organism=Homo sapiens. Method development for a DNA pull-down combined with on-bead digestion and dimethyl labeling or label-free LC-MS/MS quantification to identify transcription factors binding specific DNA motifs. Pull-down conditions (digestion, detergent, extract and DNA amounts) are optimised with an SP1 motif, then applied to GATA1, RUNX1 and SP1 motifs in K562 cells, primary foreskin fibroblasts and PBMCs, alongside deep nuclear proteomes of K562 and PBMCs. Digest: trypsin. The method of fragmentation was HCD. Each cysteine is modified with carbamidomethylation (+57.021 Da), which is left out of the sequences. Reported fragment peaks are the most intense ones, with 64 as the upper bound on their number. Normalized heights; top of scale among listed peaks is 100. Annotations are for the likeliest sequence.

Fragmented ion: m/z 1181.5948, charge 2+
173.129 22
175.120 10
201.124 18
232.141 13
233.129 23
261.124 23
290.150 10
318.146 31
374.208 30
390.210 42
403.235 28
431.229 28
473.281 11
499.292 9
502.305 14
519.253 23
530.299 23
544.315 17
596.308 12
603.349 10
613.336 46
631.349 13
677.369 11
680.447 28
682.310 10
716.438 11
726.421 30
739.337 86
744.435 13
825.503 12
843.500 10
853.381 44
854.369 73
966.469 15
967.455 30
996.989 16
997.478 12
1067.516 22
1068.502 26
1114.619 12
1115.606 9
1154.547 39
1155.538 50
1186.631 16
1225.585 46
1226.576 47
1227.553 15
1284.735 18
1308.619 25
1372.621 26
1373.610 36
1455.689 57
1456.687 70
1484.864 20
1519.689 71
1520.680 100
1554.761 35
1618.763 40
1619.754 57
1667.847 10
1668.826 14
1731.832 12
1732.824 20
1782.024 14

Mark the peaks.
175.120 (y_1); 232.141 (y_2); 390.210 (y_4); 519.253 (y_5); 682.310 (y_6); 739.337 (y_7); 853.381 (y_8); 966.469 (y_9); 1067.516 (y_10); 1154.547 (y_11); 1225.585 (y_12); 1372.621 (y_13); 1519.689 (y_14); 1618.763 (y_15); 1731.832 (y_16); 201.124 (b_2); 631.349 (b_6); 744.435 (b_7); 843.500 (b_8); 1308.619 (y_13-CH4SO); 1455.689 (y_14-CH4SO); 1554.761 (y_15-CH4SO); 1667.847 (y_16-CH4SO); 613.336 (b_6-H2O); 726.421 (b_7-H2O); 173.129 (a_2); 603.349 (a_6); 716.438 (a_7); 318.146 (internal GPY); 374.208 (internal PYL); 431.229 (internal LGPY); 1456.687 (y_14-CH4SO iso1); 1520.680 (y_14 iso1); 1619.754 (y_15 iso1); 1732.824 (y_16 iso1)

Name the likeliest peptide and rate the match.
SLLGPYLVFM[Oxidation]ASTINGYEGTGR
Estimated probability: 0.99

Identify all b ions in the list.
b2, b6, b7 and b8.